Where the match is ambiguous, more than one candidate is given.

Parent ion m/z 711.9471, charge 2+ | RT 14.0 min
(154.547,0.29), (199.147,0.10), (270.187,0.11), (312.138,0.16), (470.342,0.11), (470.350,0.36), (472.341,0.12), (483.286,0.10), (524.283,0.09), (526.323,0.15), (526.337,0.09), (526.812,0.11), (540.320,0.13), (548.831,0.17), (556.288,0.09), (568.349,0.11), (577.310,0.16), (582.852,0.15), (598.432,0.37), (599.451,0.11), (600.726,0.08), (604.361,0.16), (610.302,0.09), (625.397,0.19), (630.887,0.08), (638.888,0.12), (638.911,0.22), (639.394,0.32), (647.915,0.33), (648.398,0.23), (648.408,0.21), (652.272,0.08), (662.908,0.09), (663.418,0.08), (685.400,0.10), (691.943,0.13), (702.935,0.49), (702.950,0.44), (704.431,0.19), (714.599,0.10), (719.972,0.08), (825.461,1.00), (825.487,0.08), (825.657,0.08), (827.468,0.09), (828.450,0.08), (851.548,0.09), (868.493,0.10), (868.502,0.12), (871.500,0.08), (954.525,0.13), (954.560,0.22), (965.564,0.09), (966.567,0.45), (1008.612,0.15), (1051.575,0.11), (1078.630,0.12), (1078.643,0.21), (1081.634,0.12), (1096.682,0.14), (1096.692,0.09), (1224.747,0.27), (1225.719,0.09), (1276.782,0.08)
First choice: VVAGGGRIDKPILK [90%]
Molecular formula: C64H115N19O17; Theoretical neutral mass: 1421.8718 Da; Precursor error: +5.5 ppm; Share of listed intensity explained: 27%; Cleavages seen: 5 of 13; Measured neutral mass: 1421.880 Da
Identified fragments: {"b9": 825.461, "p-H2O²⁺": 702.935, "y5": 598.432, "y12": 1224.747, "y12-NH3²⁺": 604.361, "y10": 1096.682, "b13²⁺": 638.888, "y4": 470.342, "y11-H2O²⁺": 568.349, "b2": 199.147, "b13": 1276.782}

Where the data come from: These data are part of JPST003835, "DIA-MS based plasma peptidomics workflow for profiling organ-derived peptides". The biological material was derived from Mus musculus. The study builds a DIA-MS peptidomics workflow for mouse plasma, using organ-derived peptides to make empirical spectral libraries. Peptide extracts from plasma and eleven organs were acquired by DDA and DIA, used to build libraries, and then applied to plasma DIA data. Sample details: material: liver; extract: endogenous peptide extract. These peptides were analyzed without prior protease digestion. MS used: timsTOF HT.